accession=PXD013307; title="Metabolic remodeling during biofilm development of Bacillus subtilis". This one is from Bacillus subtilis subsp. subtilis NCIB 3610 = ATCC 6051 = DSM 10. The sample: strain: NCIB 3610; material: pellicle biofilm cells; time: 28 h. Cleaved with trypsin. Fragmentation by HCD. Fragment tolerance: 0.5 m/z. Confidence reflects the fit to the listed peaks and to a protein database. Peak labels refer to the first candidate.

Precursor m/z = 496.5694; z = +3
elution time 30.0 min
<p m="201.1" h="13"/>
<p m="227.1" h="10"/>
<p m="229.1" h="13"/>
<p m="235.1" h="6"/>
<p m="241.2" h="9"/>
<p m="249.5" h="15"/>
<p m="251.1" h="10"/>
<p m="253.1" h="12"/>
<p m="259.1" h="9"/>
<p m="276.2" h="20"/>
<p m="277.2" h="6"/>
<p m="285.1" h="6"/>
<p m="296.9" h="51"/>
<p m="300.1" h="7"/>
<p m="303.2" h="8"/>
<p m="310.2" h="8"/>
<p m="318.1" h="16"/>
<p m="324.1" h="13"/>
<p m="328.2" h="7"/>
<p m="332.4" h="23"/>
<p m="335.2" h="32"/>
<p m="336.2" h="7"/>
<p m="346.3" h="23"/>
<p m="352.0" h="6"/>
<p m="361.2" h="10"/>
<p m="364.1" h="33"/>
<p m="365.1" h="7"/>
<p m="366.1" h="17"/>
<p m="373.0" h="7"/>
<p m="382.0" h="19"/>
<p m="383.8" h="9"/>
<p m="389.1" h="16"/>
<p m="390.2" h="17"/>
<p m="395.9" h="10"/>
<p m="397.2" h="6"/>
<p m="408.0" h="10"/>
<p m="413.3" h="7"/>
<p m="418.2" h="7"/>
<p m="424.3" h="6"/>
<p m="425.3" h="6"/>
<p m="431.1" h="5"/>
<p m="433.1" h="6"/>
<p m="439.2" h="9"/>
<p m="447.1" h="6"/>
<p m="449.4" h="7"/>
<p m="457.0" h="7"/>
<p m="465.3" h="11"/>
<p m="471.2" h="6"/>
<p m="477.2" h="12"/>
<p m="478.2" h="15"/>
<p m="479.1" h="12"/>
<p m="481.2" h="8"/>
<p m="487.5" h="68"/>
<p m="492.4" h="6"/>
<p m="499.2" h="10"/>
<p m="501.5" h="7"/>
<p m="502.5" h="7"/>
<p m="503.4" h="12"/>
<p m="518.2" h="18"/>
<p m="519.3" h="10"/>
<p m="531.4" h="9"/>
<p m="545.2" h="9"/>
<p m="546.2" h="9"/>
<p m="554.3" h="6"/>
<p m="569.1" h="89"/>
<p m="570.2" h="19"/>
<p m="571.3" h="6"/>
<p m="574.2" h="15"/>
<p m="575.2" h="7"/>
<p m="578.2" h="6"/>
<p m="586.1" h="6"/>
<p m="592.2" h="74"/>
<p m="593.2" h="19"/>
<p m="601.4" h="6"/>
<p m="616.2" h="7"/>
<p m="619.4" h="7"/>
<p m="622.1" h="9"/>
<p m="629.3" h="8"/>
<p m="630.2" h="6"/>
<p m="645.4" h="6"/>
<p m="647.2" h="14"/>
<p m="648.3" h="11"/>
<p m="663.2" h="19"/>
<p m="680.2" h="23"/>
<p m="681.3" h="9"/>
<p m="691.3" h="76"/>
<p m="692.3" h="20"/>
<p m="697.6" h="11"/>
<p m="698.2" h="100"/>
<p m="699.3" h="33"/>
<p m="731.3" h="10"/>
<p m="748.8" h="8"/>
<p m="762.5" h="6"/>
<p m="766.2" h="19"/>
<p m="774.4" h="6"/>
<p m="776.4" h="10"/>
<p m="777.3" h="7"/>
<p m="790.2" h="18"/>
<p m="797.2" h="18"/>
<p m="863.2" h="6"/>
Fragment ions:
m/z 296.9: b5++
m/z 335.2: y2
m/z 346.3: b6++
m/z 364.1: b3
m/z 365.1: b3 M+1
m/z 477.2: b4
m/z 569.1: y4
m/z 570.2: y4 M+1
m/z 574.2: b5-H2O
m/z 575.2: b5-H2O M+1
m/z 592.2: b5
m/z 593.2: b5 M+1
m/z 680.2: y5-H2O
m/z 681.3: y5-H2O M+1
m/z 691.3: b6
m/z 692.3: b6 M+1
m/z 698.2: y5
m/z 699.3: y5 M+1
m/z 790.2: b7
m/z 797.2: y6
Proposed peptides:
1. PEHIDVVEAYC(cam)R (prob. 99%)
Modifications: carbamidomethylation on C11 | Elemental formula: C64H98N18O21S | Theoretical neutral mass: 1486.6875 Da | Precursor error: -0.7 ppm | Matched intensity: 45% | Bond coverage: 7 of 11 | Protein match: Aconitate hydratase A (citB, P09339) | Location: 341-352 | Protein's organism: Bacillus subtilis | Cleavage: one end was not made by the enzyme